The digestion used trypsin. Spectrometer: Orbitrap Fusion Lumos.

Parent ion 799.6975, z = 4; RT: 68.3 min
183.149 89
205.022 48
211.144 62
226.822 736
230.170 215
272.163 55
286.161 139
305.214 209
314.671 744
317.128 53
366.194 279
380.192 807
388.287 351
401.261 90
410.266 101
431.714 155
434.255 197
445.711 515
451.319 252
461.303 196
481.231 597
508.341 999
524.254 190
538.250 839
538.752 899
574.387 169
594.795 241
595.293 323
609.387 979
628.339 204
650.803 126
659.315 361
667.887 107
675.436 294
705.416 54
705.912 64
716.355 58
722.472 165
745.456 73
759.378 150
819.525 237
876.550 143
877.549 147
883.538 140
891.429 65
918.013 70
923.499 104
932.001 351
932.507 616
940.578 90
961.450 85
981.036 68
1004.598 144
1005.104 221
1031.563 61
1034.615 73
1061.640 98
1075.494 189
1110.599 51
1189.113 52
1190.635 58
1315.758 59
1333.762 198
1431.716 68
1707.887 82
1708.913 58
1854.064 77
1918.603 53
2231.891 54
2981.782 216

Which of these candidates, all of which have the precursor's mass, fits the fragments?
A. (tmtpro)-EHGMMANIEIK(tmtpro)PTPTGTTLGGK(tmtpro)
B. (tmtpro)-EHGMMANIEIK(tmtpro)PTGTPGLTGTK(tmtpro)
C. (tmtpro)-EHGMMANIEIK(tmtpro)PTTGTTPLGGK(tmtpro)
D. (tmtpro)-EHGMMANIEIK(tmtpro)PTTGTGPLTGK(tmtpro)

D. Looking at matched b and y ions, we get 19 for A, 19 for B, 21 for C and 25 for D.

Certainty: 0.99
Annotation: 183.149: internal PL-28; 211.144: internal PL; 286.161: b2^2; 305.214: cleaved tag; 314.671: b3^2; 317.128: internal MAN; 380.192: b4^2; 401.261: y5-18^2; 410.266: y5^2; 434.255: b1; 445.711: b5^2; 451.319: y1; 481.231: b6^2; 508.341: y2; 538.250: b7^2; 538.752: b7^2 isotope; 594.795: b8^2; 595.293: b8^2 isotope; 609.387: y3; 628.339: b3; 650.803: b9-17^2; 659.315: b9^2; 675.436: internal EIK(tmtpro); 722.472: y4; 759.378: b4; 819.525: y5; 876.550: y6; 877.549: y6 isotope; 883.538: y12^2; 923.499: b11-17^2; 932.001: b11^2; 932.507: b11^2 isotope; 961.450: b6; 1004.598: y14^2; 1005.104: y14^2 isotope; 1034.615: y8; 1075.494: b7; 1315.758: y11-18; 1333.762: y11